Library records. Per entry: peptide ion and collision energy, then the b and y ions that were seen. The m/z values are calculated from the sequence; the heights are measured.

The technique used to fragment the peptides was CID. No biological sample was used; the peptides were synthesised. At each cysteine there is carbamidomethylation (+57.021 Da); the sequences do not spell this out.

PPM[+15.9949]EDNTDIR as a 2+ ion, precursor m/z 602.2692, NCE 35
175.119	2	y1
288.203	100	y2
471.191	1	b4
505.216	2	y8++
553.743	18	y9++
586.218	5	b5
618.321	5	y5
733.348	2	y6
862.390	2	y7
916.335	99	b8
1009.425	1	y8

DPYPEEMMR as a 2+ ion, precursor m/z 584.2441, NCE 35
213.087	5	b2
306.159	1	y2
348.146	1	y5++
376.150	32	b3
396.673	11	y6++
437.200	3	y3
473.203	2	b4
478.204	83	y7++
526.731	5	y8++
566.242	9	y4
695.285	5	y5
731.288	1	b6
792.338	100	y6
955.401	8	y7

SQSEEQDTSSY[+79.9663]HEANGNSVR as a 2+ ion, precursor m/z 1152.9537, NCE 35
361.219	11	y3
432.173	4	b4
475.262	5	y4
532.284	23	y5
561.215	7	b5
646.327	38	y6
689.274	8	b6
700.783	2	y12++
717.364	60	y7
751.307	15	y13++
794.775	5	b13++
804.301	25	b7
808.820	2	y14++
846.406	43	y8
872.850	6	y15++
887.315	8	b15++
905.348	7	b8
937.371	6	y16++
972.848	6	b17++
983.465	61	y9
1001.892	10	y17++
1016.364	7	b18++
1045.408	65	y18++
1109.438	3	y19++
1226.495	26	y10
1313.527	39	y11
1322.442	2	b11
1400.559	54	y12
1459.501	21	b12
1501.607	100	y13
1588.543	52	b13
1616.634	37	y14
1659.581	21	b14
1773.624	21	b15
1830.645	2	b16
1873.735	2	y16
1944.688	7	b17

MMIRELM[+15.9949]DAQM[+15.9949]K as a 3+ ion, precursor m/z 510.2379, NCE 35
263.088	11	b2
376.172	1	b3
378.157	3	y6++
387.704	2	b6++
422.207	2	y3
434.699	2	y7++
461.221	5	b7++
493.244	6	y4
499.220	4	y8++
518.735	2	b8++
554.253	1	b9++
577.271	13	y9++
608.271	8	y5
618.283	4	b10++
633.813	100	y10++
661.316	2	b5
691.800	3	b11++
699.333	58	y11++
755.306	4	y6
774.400	3	b6

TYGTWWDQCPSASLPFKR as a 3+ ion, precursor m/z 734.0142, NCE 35
265.118	4	b2
322.140	2	b3
423.187	3	b4
501.790	4	y9++
547.335	5	y4
581.805	4	y10++
609.267	3	b5
645.835	14	y11++
703.348	20	y12++
747.451	2	y6
795.346	2	b6
796.388	57	y13++
889.428	39	y14++
910.373	2	b7
939.951	12	y15++
968.462	100	y16++
1002.573	2	y9
1049.994	2	y17++

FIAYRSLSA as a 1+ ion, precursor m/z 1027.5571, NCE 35
332.197	13	b3
495.260	9	b4
533.304	11	y5
651.361	100	b5
696.367	23	y6
738.393	31	b6
767.405	16	y7
851.477	26	b7
880.489	7	y8
938.509	70	b8

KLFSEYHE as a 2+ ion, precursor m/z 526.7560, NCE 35
242.186	7	b2
285.119	13	y2
389.255	6	b3
448.183	29	y3
453.229	45	b7++
462.709	34	y7++
476.287	2	b4
577.225	6	y4
605.329	18	b5
664.257	33	y5
768.393	31	b6
811.326	100	y6
905.452	11	b7
924.410	71	y7

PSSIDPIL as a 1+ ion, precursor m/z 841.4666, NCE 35
272.124	1	b3
342.239	13	y3
385.208	3	b4
457.266	11	y4
500.235	100	b5
570.350	1	y5
597.288	4	b6
657.382	2	y6
710.372	47	b7
744.414	1	y7